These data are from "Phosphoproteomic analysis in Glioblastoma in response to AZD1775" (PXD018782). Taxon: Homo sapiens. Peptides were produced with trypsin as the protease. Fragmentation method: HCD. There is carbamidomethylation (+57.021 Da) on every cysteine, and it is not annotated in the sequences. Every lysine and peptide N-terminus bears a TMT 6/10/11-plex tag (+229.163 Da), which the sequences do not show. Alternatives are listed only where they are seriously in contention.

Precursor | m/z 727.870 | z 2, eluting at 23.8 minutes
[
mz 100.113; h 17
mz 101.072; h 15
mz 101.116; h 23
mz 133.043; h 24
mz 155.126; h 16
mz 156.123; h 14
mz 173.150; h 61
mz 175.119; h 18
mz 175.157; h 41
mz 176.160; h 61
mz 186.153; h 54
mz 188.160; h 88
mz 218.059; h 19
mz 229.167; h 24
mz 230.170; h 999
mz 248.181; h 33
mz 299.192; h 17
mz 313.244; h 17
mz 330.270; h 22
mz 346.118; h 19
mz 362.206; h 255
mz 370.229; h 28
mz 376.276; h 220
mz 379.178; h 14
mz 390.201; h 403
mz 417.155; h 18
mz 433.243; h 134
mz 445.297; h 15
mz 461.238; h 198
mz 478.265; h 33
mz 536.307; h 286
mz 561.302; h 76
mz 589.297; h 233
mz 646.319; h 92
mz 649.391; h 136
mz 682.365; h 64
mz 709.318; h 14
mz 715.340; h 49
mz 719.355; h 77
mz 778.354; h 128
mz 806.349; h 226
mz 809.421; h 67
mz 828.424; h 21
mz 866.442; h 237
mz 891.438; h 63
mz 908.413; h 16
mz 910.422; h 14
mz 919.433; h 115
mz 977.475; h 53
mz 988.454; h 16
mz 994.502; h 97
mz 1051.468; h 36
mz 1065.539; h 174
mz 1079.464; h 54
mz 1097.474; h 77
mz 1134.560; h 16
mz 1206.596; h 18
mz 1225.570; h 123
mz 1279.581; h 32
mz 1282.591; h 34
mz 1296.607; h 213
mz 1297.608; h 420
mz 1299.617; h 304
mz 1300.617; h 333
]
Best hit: CAQGCICK
ID confidence: 99%
Other candidates: none
Molecular formula: C53[13C]8H105N15[15N]2O17S3
Explained intensity: 65%
Bond coverage: 7 of 7
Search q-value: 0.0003
Stretches of unproven order: none
Fragment ions:
* 101.072 = immonium Q
* 133.043 = immonium C(cam)
* 218.059 = int GC
* 230.170 = cleaved tag
* 346.118 = int QGC
* 362.206 = a1
* 376.276 = y1
* 390.201 = b1
* 417.155 = int AQGC
* 433.243 = a2
* 461.238 = b2
* 536.307 = y2
* 561.302 = a3
* 589.297 = b3
* 646.319 = b4
* 649.391 = y3
* 719.355 = precursor-17^2
* 778.354 = a5
* 806.349 = b5
* 809.421 = y4
* 866.442 = y5
* 891.438 = a6
* 919.433 = b6
* 977.475 = y6-17
* 994.502 = y6
* 1051.468 = a7
* 1065.539 = y7
* 1079.464 = b7